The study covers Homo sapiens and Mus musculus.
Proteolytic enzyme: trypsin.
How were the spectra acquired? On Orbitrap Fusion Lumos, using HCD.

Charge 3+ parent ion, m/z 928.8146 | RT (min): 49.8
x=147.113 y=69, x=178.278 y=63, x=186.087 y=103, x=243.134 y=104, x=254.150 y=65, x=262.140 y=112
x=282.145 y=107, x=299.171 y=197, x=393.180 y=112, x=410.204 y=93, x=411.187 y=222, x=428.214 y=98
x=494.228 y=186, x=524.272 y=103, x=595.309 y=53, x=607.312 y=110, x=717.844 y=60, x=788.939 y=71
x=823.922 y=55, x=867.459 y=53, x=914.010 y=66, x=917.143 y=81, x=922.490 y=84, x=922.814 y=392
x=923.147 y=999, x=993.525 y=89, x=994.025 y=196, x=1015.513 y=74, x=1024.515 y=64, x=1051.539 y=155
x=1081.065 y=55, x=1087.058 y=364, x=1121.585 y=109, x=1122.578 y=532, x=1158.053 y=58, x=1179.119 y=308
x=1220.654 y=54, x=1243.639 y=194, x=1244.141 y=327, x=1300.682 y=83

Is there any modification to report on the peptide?
Yes. To be listed: carbamidomethylation on C9.

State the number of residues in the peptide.
25 residues long.

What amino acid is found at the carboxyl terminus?
It is lysine (K).

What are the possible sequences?
QGLELAADC(cam)HLSRIVQATTLLTMDK (almost certain, 99%)

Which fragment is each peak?
147.113: y1
186.087: b2
243.134: LE internal
262.140: y2
282.145: b3-NH3
299.171: b3
393.180: y3
410.204: b4-H2O
411.187: b4-NH3
428.214: b4
494.228: y4
524.272: b5-NH3
595.309: b6-NH3
607.312: y5
717.844: b13-NH3++
788.939: y14++
823.922: b15-NH3++
914.010: y16++
922.490: y8
922.814: prec-H2O+++
923.147: prec-NH3+++
993.525: y9
994.025: y17++
1024.515: b19-NH3++
1051.539: y18++
1081.065: b20-NH3++
1087.058: y19++
1121.585: y10
1122.578: y20++
1179.119: y21++
1220.654: y11
1243.639: y22++
1244.141: y22++ isotope